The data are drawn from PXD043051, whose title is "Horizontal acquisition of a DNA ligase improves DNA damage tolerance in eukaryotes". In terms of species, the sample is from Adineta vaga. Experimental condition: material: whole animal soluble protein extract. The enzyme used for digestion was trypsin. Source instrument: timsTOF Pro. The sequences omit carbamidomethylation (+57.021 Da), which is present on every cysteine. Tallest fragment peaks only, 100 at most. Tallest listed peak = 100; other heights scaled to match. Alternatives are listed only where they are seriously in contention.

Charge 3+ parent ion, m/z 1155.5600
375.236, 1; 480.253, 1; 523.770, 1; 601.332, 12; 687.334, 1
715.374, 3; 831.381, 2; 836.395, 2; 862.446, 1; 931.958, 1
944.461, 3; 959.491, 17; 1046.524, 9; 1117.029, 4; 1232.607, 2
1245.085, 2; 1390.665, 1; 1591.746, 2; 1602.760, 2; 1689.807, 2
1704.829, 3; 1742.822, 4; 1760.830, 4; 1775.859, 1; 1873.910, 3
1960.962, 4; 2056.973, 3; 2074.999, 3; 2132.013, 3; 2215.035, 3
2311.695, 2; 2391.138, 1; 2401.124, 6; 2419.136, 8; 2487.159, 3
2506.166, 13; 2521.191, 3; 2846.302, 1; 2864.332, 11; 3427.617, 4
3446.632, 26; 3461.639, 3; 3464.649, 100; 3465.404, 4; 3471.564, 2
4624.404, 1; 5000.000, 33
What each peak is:
- y3 +TVR, 375.236
- y5 +PE, 601.332
- y6 +N, 715.374
- y7 +F, 862.446
- y8 +P, 959.491
- y8^2+, 480.253
- y9 +S, 1046.524
- y9^2+, 523.770
- y10 +W, 1232.607
- y12 +GT, 1390.665
- y14 +SN, 1591.746
- y15 +L, 1704.829
- y16 +A, 1775.859
- y17^2+ +S, 931.958
- b16, 1602.760
- b17 +S, 1689.807
- b18 +A, 1760.830
- b19 +L, 1873.910
- b20 +S, 1960.962
- b21 +N, 2074.999
- b22 +G, 2132.013
- b23^2+ +T, 1117.029
- b24 +W, 2419.136
- b25 +S, 2506.166
- b28 +PFN, 2864.332
- y12-17^2+, 687.334
- b17-18^2+, 836.395
- b18-18, 1742.822
- b21-18, 2056.973
- b23-18, 2215.035
- b24-18, 2401.124
- b25-17^2+, 1245.085
- b28-18, 2846.302
- a24, 2391.138
- p, 3464.649
Proposed peptide: KVDADGSGSITSNELQSALSNGTWSPFNPETVR
Match confidence: fairly high
Alternatives: none close
PTMs: none; Molecular formula: C147H230N42O55; Share of listed intensity explained: 74%; Neutral mass: 3463.658 Da; Residues whose order the peaks leave open: K1-Q16, P29-E30, T31-R33